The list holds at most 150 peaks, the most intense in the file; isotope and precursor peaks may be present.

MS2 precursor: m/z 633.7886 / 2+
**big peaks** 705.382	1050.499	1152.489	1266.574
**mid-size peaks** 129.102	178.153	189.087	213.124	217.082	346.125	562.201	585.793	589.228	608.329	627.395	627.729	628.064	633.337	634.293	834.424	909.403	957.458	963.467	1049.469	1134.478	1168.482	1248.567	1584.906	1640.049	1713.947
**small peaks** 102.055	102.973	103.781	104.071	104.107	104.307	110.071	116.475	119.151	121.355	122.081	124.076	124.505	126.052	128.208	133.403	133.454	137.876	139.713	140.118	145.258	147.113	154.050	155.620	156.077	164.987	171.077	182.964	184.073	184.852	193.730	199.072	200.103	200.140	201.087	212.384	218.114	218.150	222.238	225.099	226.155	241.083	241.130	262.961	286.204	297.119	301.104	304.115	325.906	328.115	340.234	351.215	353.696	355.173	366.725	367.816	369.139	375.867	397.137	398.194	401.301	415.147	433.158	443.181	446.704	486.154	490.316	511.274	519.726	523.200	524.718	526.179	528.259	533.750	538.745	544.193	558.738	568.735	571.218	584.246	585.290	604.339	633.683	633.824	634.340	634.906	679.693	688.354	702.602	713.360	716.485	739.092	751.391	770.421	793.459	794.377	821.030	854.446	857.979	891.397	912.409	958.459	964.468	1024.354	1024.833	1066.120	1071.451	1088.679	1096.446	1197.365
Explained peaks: 218.114: y_2, 355.173: y_3, 511.274: y_4, 608.329: y_5, 705.382: y_6, 834.424: y_7, 963.467: y_8, 1050.499: y_9, 217.082: b_2, 304.115: b_3, 433.158: b_4, 562.201: b_5, 912.409: b_8, 1049.469: b_9, 200.103: y_2-18, 201.087: y_2-17, 688.354: y_6-17, 199.072: b_2-18, 415.147: b_4-18, 544.193: b_5-18, 189.087: a_2, 1266.574: precursor, 328.115: int. ESE-18, 346.125: int. ESE, 351.215: int. PPR, 443.181: int. SEEP, 102.055: E immonium, 110.071: H immonium, 964.468: y_8 13C
Interpretation: SESEEPPRHQA - almost certain, 99%
Modified residues: none
Calculated monoisotopic mass: 1265.5636 Da
Cleavages seen: 8 of 10
From protein: Protein IWS1 homolog (IWS1, Q96ST2)

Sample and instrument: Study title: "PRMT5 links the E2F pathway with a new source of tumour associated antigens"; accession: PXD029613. The sample was sourced from Homo sapiens. Conditions of this sample: strain: HCT116; material: colon cancer cells. No enzymatic digestion preceded the measurement of these peptides. These spectra were measured on Orbitrap Fusion Lumos.